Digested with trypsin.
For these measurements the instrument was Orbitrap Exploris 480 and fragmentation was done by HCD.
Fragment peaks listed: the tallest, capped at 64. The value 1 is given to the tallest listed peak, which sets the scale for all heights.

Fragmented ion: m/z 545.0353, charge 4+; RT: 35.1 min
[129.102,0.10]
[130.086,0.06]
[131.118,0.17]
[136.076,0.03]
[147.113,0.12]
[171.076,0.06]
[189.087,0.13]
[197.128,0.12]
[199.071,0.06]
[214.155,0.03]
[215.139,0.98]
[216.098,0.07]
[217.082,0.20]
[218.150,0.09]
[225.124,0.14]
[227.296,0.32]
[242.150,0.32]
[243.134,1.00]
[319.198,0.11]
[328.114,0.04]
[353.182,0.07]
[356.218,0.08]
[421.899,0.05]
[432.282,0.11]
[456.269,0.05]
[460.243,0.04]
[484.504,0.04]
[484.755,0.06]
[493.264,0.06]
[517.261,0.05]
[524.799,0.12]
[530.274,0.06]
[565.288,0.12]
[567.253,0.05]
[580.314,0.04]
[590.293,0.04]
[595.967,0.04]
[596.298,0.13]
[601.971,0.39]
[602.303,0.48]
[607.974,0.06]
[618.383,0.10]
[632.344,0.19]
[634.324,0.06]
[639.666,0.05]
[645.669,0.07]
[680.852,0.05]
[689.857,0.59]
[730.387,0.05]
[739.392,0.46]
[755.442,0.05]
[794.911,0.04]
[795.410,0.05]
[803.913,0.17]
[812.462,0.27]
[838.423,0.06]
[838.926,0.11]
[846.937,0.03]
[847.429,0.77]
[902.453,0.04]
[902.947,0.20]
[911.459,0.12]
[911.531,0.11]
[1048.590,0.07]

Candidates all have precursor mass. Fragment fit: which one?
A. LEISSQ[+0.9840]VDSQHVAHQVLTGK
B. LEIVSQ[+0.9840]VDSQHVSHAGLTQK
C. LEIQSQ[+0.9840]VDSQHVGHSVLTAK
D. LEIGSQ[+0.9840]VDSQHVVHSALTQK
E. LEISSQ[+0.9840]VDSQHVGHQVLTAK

The answer is LEIQSQ[+0.9840]VDSQHVGHSVLTAK, option C.

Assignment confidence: 95%
Fragment annotation: 129.102: y1-18 | 130.086: y1-17 | 147.113: y1 | 189.087: internal SQ[+0.9840]-28 | 199.071: internal SQ[+0.9840]-18 | 214.155: internal IQ-28 | 215.139: a2 | 216.098: internal QS | 217.082: internal SQ[+0.9840] | 218.150: y2 | 225.124: b2-18 | 242.150: internal IQ | 243.134: b2 | 319.198: y3 | 356.218: b3 | 421.899: y12^3 | 432.282: y4 | 456.269: y9^2 | 460.243: y13^3 | 484.504: y18^4 | 484.755: y18^4 iso1 | 493.264: y14^3 | 524.799: y10^2 | 565.288: y16^3 | 580.314: y11-17^2 | 607.974: y17^3 | 618.383: y6 | 632.344: y12^2 | 645.669: y18^3 | 680.852: y13-18^2 | 689.857: y13^2 | 730.387: y14-18^2 | 739.392: y14^2 | 755.442: y7 | 794.911: y15-18^2 | 795.410: y15-18^2 iso1 | 803.913: y15^2 | 812.462: y8 | 838.423: y16-18^2 | 838.926: y16-18^2 iso1 | 847.429: y16^2 | 902.453: y17-18^2 | 902.947: y17-17^2 | 911.459: y17^2 | 911.531: y9 | 1048.590: y10